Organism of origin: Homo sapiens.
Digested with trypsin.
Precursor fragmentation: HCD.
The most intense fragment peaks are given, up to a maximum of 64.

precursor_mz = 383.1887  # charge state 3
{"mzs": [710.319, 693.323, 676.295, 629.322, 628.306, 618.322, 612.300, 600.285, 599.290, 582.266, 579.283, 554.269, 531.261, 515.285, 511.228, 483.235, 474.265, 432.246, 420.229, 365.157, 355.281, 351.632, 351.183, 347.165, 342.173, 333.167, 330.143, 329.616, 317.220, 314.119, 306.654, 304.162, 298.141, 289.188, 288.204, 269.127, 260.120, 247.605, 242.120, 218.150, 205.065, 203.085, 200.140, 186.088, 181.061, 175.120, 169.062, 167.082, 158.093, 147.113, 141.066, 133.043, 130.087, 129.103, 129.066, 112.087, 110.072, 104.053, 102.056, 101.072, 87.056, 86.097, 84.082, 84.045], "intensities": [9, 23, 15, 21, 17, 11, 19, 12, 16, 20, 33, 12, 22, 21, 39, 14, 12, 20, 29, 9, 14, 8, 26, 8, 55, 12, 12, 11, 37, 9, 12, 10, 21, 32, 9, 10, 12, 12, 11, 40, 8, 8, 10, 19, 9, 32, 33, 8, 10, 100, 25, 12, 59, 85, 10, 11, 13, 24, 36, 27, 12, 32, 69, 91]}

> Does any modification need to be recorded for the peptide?
No, nothing to report.

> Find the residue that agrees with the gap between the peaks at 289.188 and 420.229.
Taking the difference yields 131.041, in agreement with methionine (M), residue mass 131.040.

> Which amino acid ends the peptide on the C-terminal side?
Lysine, symbol K.

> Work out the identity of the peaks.
- imm(E-H2O), 84.05
- imm(K-NH3), 84.08
- imm(N), 87.06
- imm(Q), 101.07
- a1+, 102.06
- imm(M), 104.05
- imm(R-NH3), 112.09
- y1-H2O+, 129.10
- y1-NH3+, 130.09
- y1+, 147.11
- y2-H2O+, 200.14
- y2+, 218.15
- y3+, 289.19
- y4+, 420.23
- b4-H2O+, 511.23
- y5-NH3+, 531.26
- b5-H2O+, 582.27
- b6-H2O+, 710.32

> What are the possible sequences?
ENREAQMAAK - 99%

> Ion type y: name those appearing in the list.
y1, y2, y3 and y4.